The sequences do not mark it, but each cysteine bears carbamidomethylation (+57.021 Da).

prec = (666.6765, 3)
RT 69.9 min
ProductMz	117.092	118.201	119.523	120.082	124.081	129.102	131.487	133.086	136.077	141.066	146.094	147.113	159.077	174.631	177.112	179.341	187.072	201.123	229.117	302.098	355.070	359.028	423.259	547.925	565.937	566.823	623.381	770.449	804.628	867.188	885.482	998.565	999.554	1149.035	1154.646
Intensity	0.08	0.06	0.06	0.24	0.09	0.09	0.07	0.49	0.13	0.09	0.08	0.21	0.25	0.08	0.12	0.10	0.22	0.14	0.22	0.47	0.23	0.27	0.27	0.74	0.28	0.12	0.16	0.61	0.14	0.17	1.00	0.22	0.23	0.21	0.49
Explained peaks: y1 +K 147.113, y3 +YL 423.259, y5 +SL 623.381, y6 +F 770.449, y7 +D 885.482, y8 +I 998.565, y10 +GV 1154.646, b2 +GE 187.072, b3 +D 302.098, y1-H2O 129.102, a2 159.077, internal SL 201.123, internal DL 229.117, Imm-F 120.082, Imm-Y 136.077
Best hit: GEDLDSQVGVIDFSLYLK
Confidence in the match: secure, 99%
Mods: none
Theoretical neutral mass: 1996.9993 Da
Precursor error: +4.2 ppm
Explained intensity: 56%
Bond coverage: 9 of 17
Protein: RUN and FYVE domain-containing protein 1 (RUFY1, Q96T51)

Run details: Source organism: Homo sapiens. Enzyme used for proteolysis: trypsin. The fragmentation method was HCD.